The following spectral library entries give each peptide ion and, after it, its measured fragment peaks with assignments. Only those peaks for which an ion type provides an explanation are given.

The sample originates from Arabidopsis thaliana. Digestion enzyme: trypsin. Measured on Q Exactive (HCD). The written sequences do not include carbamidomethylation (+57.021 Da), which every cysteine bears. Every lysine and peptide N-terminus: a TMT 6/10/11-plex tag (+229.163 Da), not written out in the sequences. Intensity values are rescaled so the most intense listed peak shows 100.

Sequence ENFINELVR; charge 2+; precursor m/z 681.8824
158.093	9	y1-NH3
175.119	88	y1
230.170	47	tag ion
244.093	18	int. NE
257.160	15	y2-NH3
331.217	18	a1
359.212	31	b1
387.271	33	y3
473.254	24	b2
592.329	18	a3
613.330	8	y5-NH3
620.324	59	b3
630.357	14	y5
672.878	13	parent-H2O++
673.373	34	parent-NH3++
705.414	8	a4
733.407	45	b4
743.441	14	y6
847.450	49	b5
890.511	16	y7
948.498	18	a6
976.492	100	b6
987.532	8	y8-NH3
1004.552	48	y8
1089.574	45	b7
Reliability: 99%